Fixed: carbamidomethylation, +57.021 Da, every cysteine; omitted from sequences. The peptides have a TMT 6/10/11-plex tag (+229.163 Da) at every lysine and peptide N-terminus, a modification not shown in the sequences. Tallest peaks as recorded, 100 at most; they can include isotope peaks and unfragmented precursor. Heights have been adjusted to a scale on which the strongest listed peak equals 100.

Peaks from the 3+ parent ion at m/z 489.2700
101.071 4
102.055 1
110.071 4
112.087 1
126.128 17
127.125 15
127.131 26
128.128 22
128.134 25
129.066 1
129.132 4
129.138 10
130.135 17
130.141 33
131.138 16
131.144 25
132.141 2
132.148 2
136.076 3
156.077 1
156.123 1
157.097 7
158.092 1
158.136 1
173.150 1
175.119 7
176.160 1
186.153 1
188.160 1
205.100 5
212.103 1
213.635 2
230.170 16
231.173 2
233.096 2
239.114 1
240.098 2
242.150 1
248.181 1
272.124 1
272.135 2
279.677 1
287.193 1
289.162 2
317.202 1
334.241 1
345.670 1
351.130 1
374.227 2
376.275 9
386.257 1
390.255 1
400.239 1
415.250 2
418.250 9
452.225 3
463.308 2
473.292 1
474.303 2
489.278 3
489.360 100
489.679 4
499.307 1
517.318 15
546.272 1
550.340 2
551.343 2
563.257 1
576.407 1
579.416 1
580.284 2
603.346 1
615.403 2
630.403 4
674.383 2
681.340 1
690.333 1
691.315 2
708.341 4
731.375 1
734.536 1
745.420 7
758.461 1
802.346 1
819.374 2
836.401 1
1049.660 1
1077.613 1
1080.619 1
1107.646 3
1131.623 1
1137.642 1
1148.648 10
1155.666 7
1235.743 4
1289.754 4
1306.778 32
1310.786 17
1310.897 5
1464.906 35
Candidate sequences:
* STVLQQQYNR (prob. 0.99)
Mods: only the fixed ones | Formula: C60[13C]4H105N18[15N]O20 | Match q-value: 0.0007 | From protein: Talin-1 (TLN1, Q9Y490) | Location: 429-438 | Order taken from the database: none
Identified fragments:
101.071  imm(Q)
112.087  imm(R-NH3)
126.128  reporter ion
127.125  reporter ion
127.131  reporter ion
128.128  reporter ion
128.134  reporter ion
129.132  reporter ion
129.138  reporter ion
130.135  reporter ion
130.141  reporter ion
131.138  reporter ion
131.144  reporter ion
132.141  reporter ion isotope
132.148  reporter ion isotope
136.076  imm(Y)
158.092  y1-NH3
175.119  y1
230.170  tag ion
231.173  tag ion isotope
272.135  y2-NH3
289.162  y2
317.202  b1
390.255  a2
400.239  b2-H2O
418.250  b2
452.225  y3
499.307  b3-H2O
517.318  b3
563.257  y4-NH3
580.284  y4
630.403  b4
691.315  y5-NH3
708.341  y5
758.461  b5
819.374  y6-NH3
836.401  y6

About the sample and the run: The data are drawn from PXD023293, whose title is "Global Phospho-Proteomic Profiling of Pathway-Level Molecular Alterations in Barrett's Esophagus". The sample analysed here came from Homo sapiens. Recorded for this sample: material: esophageal biopsy; multiplexed: Barrett's esophagus, paired adjacent normal and non-Barrett's control biopsies. The sample was digested using trypsin. Instrument for these spectra: Q Exactive HF-X. The peak lists were processed by MaxQuant, which moves fragments of known charge to their 1+ m/z.